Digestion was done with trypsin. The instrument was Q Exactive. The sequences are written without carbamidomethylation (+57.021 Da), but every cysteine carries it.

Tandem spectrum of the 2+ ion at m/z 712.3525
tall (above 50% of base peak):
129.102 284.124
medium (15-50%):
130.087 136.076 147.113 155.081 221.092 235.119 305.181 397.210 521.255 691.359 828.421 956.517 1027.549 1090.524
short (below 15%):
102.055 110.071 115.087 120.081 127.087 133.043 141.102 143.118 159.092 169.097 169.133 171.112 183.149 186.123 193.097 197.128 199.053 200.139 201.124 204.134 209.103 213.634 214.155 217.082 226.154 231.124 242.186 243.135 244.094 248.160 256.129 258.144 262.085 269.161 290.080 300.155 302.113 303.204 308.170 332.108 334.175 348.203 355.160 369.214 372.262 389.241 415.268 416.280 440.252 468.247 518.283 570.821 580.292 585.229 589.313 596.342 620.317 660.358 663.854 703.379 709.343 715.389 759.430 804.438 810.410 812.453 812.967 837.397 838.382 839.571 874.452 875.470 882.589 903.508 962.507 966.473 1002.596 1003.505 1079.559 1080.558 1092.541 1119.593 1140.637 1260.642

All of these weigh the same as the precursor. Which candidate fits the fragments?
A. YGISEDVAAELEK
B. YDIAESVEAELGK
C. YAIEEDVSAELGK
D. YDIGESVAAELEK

Candidate A: YGISEDVAAELEK.

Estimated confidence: almost certain
Labelled peaks:
imm. E	102.055
y1-H2O	129.102
y1-NH3	130.087
imm. Y	136.076
y1	147.113
a2	193.097
b2	221.092
y2-H2O	258.144
int. SED	332.108
b3	334.175
y3	389.241
y4	518.283
y5	589.313
y6	660.358
y7	759.430
y8	874.452
y9	1003.505
y10	1090.524
y12	1260.642